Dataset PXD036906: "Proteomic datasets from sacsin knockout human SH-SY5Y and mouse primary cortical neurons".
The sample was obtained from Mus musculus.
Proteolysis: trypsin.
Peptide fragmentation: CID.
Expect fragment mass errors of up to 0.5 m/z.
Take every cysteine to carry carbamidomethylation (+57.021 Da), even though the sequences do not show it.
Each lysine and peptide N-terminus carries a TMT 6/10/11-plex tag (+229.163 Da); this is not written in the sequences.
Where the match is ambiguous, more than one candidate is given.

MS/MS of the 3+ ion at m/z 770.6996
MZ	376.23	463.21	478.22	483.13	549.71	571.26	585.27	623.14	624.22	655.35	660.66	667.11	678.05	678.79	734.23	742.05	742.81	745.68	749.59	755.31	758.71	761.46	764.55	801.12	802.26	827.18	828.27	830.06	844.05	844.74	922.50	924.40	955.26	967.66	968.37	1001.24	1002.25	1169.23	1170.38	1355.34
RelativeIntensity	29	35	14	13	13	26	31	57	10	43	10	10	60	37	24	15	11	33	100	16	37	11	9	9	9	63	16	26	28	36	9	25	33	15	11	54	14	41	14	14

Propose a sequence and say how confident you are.
GCGYYGNPAWQGFCSK
ID confidence: 99%

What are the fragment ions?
{"y5": 827.18, "b10(2+)": 678.05, "y3": 623.14, "b7": 1001.24, "y9(2+)": 655.35, "b9": 1169.23, "b13(2+)": 844.74, "y2": 463.21, "y6": 955.26, "b9(2+)": 585.27, "y1": 376.23, "y7(2+)": 571.26, "b5": 830.06, "b14(2+)": 924.40, "y5+i": 828.27, "b15(2+)": 967.66, "b11(2+)": 742.05, "y6(2+)": 478.22, "b10": 1355.34, "b9+i": 1170.38, "b7+i": 1002.25, "b8(2+)": 549.71, "y3+i": 624.22, "b4": 667.11, "a5": 802.26, "p-H2O(3+)": 764.55}

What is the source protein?
Rab5 GDP/GTP exchange factor (Rabgef1, Q9JM13), residues 22 to 37.